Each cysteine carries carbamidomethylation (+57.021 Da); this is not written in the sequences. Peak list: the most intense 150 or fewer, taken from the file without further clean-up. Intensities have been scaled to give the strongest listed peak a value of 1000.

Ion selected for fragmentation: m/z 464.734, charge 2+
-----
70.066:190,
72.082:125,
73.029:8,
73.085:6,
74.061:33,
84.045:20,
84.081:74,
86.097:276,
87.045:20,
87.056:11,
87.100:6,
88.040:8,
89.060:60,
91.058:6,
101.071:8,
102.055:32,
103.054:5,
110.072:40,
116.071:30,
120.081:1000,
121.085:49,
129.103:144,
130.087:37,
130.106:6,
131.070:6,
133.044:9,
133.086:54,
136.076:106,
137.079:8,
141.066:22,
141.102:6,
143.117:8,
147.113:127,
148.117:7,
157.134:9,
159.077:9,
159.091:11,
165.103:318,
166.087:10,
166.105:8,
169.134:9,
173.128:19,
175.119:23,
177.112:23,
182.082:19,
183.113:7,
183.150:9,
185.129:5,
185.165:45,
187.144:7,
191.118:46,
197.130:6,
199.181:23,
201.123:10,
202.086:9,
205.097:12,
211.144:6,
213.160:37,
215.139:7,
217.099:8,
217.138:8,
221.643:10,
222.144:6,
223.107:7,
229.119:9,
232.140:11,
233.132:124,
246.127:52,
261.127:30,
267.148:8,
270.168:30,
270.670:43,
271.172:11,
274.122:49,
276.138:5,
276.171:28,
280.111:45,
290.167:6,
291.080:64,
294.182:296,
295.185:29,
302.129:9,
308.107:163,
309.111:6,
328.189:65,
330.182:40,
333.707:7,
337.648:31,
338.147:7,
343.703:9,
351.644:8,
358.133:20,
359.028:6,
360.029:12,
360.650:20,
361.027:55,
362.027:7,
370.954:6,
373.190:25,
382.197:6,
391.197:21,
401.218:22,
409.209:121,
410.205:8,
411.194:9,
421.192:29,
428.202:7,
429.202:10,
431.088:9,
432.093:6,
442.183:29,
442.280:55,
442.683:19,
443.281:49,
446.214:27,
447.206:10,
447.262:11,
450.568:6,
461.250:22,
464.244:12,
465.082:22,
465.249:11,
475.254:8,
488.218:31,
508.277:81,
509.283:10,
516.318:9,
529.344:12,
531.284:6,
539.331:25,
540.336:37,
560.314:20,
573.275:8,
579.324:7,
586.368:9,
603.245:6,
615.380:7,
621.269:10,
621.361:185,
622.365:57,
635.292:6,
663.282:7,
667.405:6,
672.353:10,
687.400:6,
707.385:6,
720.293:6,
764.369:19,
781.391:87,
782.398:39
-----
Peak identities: 147.113 (y1); 294.182 (y2); 409.209 (y3); 508.277 (y4); 621.361 (y5); 781.391 (y6); 391.197 (y6++); 308.107 (b2); 421.192 (b3); 635.292 (b5); 129.103 (y1-H2O); 130.087 (y1-NH3); 276.171 (y2-H2O); 246.127 (y4-NH3++); 764.369 (y6-NH3); 382.197 (y6-H2O++); 280.111 (a2); 185.165 (internal LV-CO); 213.160 (internal LV); 274.122 (internal CL); 328.189 (internal LVD); 373.190 (internal CLV); 475.254 (internal LVDF); 488.218 (internal CLVD); 72.082 (V immonium); 84.081 (K-NH3 immonium); 86.097 (L/I immonium); 88.040 (D immonium); 120.081 (F immonium); 133.044 (C(cam) immonium); 73.085 (V immonium isotope); 87.100 (L/I immonium isotope); 121.085 (F immonium isotope); 130.106 (y1-H2O isotope); 148.117 (y1 isotope); 295.185 (y2 isotope); 309.111 (b2 isotope); 509.283 (y4 isotope); 622.365 (y5 isotope); 782.398 (y6 isotope)
Interpretation: FCLVDFK
Chance of being right: 99%
Mods: only the fixed ones
Elemental formula: C44H65N9O11S
Theoretical neutral mass: 927.4524 Da
Explained intensity: 58%
Bond coverage: 6 of 6
Protein match: GH03795p (Dmel\CG18178, Q9VT38)
Organism: Drosophila melanogaster
Precursor neutral mass: 927.453 Da
Order taken from the database: none

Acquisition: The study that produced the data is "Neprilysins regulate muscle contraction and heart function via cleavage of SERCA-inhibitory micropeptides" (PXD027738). The sample was prepared from Drosophila melanogaster. Experimental condition: material: third instar larvae; genotype: mef2-Gal4 > UAS-Nep4A::roGFP (muscle overexpression of GFP-tagged Nep4); treatment: bait: Nep4A::roGFP; extract: anti-GFP pull-down, on-bead tryptic digest. Digest: trypsin. The instrument was Q Exactive.